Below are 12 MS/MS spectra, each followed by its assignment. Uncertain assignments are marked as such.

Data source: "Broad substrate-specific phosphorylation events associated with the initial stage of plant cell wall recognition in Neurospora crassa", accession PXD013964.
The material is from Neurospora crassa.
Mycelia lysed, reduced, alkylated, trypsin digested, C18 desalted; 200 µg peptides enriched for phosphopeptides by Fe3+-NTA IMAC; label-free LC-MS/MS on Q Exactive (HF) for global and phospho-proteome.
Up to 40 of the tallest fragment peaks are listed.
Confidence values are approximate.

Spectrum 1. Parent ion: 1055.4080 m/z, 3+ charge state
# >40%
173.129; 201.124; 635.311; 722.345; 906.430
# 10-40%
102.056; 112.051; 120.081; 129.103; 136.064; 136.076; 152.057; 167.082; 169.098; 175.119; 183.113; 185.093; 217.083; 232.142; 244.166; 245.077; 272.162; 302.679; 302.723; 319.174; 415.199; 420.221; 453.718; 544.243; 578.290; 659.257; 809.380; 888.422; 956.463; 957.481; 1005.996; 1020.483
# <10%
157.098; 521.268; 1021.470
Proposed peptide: none found

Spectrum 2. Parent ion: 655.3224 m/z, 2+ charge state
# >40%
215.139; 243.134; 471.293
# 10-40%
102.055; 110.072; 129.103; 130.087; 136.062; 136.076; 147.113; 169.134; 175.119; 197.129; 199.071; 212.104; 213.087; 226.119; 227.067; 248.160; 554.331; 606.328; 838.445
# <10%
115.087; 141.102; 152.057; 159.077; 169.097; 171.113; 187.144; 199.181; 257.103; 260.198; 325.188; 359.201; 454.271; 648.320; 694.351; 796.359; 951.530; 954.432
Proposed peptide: IELGTGST[Phospho]PNLK, probability 85%; alternatively IELGTGS[Phospho]TPNLK, probability 10%
Marked peaks (best match): 215.139 a2, 243.134 b2, 471.293 y4, 129.103 y1-H2O, 147.113 y1, 554.331 y5-H3PO4, 102.055 immonium E, 212.104 internal PN, 130.087 y1-NH3, 325.188 internal PNL, 171.113 internal LG, 260.198 y2, 796.359 y7, 159.077 internal GT, 954.432 y9, 454.271 y4-NH3

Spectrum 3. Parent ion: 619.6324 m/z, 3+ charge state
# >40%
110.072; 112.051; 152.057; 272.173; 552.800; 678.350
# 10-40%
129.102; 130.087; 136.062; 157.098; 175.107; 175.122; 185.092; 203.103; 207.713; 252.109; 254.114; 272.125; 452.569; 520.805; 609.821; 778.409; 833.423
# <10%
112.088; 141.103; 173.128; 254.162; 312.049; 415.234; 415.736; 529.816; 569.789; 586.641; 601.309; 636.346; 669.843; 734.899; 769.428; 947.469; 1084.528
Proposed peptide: not identified

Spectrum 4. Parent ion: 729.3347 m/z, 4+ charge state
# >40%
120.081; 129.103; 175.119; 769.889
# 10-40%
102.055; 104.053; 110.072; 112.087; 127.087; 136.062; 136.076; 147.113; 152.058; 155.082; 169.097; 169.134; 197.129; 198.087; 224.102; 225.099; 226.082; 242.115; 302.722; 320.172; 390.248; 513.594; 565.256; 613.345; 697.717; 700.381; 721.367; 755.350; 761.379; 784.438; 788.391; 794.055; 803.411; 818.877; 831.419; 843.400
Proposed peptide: none found

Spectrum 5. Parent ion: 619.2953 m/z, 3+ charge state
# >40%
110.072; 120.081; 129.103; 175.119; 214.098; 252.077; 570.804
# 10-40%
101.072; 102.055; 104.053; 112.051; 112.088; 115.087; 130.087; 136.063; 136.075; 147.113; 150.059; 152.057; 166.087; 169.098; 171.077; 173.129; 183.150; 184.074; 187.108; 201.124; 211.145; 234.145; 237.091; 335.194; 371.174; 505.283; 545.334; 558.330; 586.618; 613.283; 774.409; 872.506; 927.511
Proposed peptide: no peptide assigned

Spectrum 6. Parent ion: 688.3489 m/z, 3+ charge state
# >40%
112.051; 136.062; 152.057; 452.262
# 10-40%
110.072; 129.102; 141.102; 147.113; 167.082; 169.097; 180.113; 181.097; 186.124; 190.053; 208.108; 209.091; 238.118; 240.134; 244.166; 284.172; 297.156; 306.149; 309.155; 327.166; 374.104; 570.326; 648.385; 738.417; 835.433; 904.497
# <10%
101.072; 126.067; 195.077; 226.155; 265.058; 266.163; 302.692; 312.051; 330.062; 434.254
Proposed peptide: no reliable match

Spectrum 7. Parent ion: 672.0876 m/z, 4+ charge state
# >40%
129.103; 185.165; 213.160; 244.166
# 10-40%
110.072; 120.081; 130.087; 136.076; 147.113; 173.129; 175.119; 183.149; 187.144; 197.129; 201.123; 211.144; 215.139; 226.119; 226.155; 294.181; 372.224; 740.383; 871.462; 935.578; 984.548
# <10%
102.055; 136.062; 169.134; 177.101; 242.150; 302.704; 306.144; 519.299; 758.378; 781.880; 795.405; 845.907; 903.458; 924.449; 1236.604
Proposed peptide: no peptide assigned

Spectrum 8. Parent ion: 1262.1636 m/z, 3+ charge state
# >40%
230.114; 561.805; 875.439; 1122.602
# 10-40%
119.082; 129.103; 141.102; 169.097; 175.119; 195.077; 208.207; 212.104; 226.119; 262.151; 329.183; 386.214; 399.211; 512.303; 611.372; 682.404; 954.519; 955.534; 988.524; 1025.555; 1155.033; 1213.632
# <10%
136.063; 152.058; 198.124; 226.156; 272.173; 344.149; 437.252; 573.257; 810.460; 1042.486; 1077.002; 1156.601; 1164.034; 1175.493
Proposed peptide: no reliable match

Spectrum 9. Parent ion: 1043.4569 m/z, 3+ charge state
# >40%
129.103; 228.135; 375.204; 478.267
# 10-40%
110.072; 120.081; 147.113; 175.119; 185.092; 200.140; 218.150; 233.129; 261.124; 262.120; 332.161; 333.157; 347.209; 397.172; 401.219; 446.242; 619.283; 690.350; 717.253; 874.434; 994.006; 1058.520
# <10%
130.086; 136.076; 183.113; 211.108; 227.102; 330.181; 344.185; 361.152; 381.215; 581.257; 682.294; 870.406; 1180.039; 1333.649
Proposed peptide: no peptide assigned

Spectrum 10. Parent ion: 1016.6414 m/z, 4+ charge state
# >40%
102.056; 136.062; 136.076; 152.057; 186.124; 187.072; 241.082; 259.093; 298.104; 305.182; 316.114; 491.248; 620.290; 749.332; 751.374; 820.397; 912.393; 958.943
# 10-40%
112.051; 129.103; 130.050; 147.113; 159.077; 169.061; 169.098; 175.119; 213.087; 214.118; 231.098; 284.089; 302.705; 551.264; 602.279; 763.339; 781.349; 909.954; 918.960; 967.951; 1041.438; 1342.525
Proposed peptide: no peptide assigned

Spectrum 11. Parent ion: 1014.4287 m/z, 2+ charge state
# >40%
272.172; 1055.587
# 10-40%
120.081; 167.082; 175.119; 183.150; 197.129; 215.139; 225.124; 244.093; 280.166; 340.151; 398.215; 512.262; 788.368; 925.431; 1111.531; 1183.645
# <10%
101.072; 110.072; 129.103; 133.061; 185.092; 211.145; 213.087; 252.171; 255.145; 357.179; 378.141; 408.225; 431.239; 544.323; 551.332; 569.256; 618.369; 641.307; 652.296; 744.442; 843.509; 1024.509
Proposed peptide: ELDQTTMSVHFENGS[Phospho]PR, probability 99%
Marked peaks: 272.172 y2, 175.119 y1, 925.431 y8-H3PO4, 244.093 internal DQ, 215.139 a2, 398.215 y4-H3PO4, 788.368 y7-H3PO4, 340.151 b3-H2O, 1111.531 y10-H3PO4, 225.124 b2-H2O, 512.262 y5-H3PO4, 120.081 immonium F, 641.307 y6-H3PO4, 101.072 immonium Q, 110.072 immonium H, 357.179 internal LDQ, 1024.509 y9-H3PO4, 255.145 y2-NH3, 569.256 b5-H2O

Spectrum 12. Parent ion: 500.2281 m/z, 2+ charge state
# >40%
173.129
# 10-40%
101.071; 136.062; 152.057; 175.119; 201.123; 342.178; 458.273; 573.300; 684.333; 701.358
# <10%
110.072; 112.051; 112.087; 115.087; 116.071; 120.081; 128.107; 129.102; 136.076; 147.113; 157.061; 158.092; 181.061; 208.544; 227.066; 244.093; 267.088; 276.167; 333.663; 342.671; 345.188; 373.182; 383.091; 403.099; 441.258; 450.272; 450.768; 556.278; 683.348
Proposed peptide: SIQDLS[Phospho]TR, probability 95%
Marked peaks: 173.129 a2, 458.273 y4-H3PO4, 701.358 y6-H3PO4, 175.119 y1, 573.300 y5-H3PO4, 101.071 immonium Q, 201.123 b2, 345.188 y3-H3PO4, 276.167 y2, 158.092 y1-NH3, 112.087 immonium R-NH3, 244.093 internal QD